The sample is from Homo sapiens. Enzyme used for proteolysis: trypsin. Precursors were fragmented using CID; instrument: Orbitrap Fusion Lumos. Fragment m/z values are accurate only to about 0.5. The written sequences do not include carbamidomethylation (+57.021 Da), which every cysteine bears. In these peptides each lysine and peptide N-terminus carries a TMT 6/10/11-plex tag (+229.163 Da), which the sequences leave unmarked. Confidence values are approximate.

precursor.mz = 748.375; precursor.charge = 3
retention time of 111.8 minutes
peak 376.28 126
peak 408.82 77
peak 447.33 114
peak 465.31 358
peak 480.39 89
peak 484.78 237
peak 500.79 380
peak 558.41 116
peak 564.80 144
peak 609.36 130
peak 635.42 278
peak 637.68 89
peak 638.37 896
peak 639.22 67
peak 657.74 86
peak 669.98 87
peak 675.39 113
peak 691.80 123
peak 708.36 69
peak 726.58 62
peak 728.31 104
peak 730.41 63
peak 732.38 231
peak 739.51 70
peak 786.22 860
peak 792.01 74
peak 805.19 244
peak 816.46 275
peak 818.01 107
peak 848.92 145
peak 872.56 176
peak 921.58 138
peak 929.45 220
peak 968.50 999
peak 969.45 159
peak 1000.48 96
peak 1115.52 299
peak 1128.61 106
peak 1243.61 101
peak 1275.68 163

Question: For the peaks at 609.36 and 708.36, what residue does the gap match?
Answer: The peaks are 99.00 apart, matching valine (V) with residue mass 99.07.

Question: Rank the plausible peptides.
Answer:
1) EQEEAIAQFPYVEFTGR (confident, 99%)

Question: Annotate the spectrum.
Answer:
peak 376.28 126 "?"
peak 408.82 77 "b5++"
peak 447.33 114 "?"
peak 465.31 358 "b6++"
peak 480.39 89 "y4"
peak 484.78 237 "y8++"
peak 500.79 380 "b7++"
peak 558.41 116 "y9++"
peak 564.80 144 "b8++"
peak 609.36 130 "y5"
peak 635.42 278 "?"
peak 637.68 89 "?"
peak 638.37 896 "b9++"
peak 639.22 67 "?"
peak 657.74 86 "y11++"
peak 669.98 87 "?"
peak 675.39 113 "?"
peak 691.80 123 "?"
peak 708.36 69 "y6"
peak 726.58 62 "?"
peak 728.31 104 "b4-NH3"
peak 730.41 63 "?"
peak 732.38 231 "?"
peak 739.51 70 "?"
peak 786.22 860 "?"
peak 792.01 74 "?"
peak 805.19 244 "?"
peak 816.46 275 "b5"
peak 818.01 107 "b12++"
peak 848.92 145 "?"
peak 872.56 176 "?"
peak 921.58 138 "?"
peak 929.45 220 "b6"
peak 968.50 999 "y8"
peak 969.45 159 "y8 M+1"
peak 1000.48 96 "b7"
peak 1115.52 299 "y9"
peak 1128.61 106 "b8"
peak 1243.61 101 "y10"
peak 1275.68 163 "b9"